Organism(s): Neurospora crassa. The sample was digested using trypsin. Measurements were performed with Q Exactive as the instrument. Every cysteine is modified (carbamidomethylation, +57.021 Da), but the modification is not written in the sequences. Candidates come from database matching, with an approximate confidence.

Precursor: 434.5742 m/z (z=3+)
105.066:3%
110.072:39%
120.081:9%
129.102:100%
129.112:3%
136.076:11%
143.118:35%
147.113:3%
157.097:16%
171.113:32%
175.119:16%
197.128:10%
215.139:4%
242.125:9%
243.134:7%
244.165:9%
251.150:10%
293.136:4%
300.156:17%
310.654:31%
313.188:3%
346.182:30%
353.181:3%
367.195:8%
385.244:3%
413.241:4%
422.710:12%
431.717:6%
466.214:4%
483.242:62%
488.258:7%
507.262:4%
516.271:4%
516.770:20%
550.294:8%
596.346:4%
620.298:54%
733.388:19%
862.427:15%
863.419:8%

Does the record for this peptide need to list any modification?
None.

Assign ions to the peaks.
m/z 175.119: y_1 +R
m/z 346.182: y_3 +GN
m/z 483.242: y_4 +H
m/z 242.125: y_4(2+)
m/z 620.298: y_5 +H
m/z 310.654: y_5(2+)
m/z 733.388: y_6 +I
m/z 367.195: y_6(2+)
m/z 862.427: y_7 +E
m/z 431.717: y_7(2+)
m/z 488.258: y_8(2+) +L
m/z 516.770: y_9(2+) +G
m/z 157.097: b_2 +GV
m/z 466.214: y_4-17
m/z 422.710: y_7-18(2+)
m/z 129.102: a_2
m/z 143.118: IG-28 internal
m/z 171.113: IG internal
m/z 215.139: LE-28 internal
m/z 243.134: LE internal
m/z 251.150: IH internal
m/z 300.156: GLE internal
m/z 413.241: IGLE internal
m/z 110.072: immonium H
m/z 129.112: immonium R

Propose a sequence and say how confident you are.
GVIGLEIHHGNR, near certain

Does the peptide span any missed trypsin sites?
Zero.

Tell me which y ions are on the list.
y1, y3, y4, y5, y6, y7, y8 and y9.

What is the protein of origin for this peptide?
60S ribosomal protein L9 (NCU02744, Q7SGA6), residues 51 to 62.

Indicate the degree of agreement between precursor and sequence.
Taking 434.5739 as the calculated m/z, the error equals +0.6 ppm.